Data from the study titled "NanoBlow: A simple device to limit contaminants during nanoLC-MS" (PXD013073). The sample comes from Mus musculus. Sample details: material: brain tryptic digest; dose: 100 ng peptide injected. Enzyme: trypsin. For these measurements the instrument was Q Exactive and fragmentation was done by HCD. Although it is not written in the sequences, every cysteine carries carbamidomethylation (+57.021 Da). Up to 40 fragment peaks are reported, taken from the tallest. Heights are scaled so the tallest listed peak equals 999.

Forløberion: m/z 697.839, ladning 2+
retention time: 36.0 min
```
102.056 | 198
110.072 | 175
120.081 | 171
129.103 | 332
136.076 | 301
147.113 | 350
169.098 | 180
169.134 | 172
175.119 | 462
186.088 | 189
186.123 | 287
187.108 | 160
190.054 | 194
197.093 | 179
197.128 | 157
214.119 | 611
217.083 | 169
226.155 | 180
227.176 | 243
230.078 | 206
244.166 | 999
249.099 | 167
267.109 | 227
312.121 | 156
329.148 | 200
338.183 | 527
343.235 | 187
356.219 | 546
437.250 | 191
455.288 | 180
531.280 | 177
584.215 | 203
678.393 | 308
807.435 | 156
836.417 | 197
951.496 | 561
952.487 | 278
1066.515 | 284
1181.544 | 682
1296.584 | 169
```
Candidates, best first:
- VNDDGSEQLVYR, confident
Modified residues: none
Molecular formula: C58H91N17O23
Monoisotopic mass: 1393.6474 Da
Explained intensity: 48%
Cleavages seen: 8 of 11
Protein's organism: Mus musculus
Peaks accounted for: 102.06 [imm(E)] | 136.08 [imm(Y)] | 175.12 [y1] | 186.12 [a2] | 197.09 [b2-NH3] | 214.12 [b2] | 217.08 [int SE] | 230.08 [int ND] | 312.12 [b3-NH3] | 329.15 [b3] | 338.18 [y2] | 437.25 [y3] | 678.39 [y5] | 807.44 [y6] | 951.50 [y8] | 1066.52 [y9] | 1181.54 [y10]